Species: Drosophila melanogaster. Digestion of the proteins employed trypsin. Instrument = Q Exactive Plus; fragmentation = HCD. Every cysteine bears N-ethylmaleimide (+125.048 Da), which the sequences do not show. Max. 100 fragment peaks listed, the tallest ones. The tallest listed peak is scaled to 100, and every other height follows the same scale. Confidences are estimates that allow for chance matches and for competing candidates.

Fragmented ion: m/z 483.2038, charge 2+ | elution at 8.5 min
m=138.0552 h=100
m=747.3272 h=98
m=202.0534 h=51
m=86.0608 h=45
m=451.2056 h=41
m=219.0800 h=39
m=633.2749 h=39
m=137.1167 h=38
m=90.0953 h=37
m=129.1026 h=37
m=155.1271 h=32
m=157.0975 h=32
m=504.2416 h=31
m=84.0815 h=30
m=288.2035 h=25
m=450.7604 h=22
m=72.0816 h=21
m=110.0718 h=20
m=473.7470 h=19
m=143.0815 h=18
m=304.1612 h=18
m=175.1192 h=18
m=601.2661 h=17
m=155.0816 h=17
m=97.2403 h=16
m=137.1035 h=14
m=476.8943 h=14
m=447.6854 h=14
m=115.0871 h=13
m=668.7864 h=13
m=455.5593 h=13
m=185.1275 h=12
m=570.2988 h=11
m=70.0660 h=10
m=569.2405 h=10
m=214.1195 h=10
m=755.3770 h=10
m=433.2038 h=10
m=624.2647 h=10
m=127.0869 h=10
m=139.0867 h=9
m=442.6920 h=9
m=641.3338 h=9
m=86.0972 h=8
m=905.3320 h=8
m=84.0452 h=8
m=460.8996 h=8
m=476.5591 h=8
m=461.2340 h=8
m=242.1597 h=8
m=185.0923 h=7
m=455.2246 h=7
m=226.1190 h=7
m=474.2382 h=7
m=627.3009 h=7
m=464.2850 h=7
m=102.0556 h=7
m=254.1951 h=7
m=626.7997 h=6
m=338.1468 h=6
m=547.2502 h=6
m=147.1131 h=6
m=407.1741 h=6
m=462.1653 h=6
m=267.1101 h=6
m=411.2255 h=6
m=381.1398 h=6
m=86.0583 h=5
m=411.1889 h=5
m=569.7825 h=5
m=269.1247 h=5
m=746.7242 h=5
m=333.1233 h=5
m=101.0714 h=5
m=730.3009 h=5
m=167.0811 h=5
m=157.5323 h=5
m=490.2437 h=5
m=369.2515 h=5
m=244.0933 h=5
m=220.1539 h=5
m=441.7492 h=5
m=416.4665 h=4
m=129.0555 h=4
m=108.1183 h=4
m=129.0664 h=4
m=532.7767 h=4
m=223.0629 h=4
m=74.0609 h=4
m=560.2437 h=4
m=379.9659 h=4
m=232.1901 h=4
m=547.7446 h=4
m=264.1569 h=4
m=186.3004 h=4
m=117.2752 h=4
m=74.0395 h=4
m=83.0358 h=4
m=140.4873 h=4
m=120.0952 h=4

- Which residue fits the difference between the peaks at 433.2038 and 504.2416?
  The difference is 71.0378, which corresponds to alanine (A), residue mass 71.0371.

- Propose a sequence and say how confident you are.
  AM[Oxidation]NEAEER (confident, 99%)

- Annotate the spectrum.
  84.0452 = E-H2O immonium; 102.0556 = E immonium; 155.0816 = b2-CH4SO; 175.1192 = y1; 219.0800 = b2; 269.1247 = b3-CH4SO; 304.1612 = y2; 333.1233 = b3; 433.2038 = y3; 447.6854 = y7++; 451.2056 = precursor-CH4SO++; 462.1653 = b4; 504.2416 = y4; 730.3009 = y6-NH3; 747.3272 = y6

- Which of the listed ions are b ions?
  b2, b3 and b4.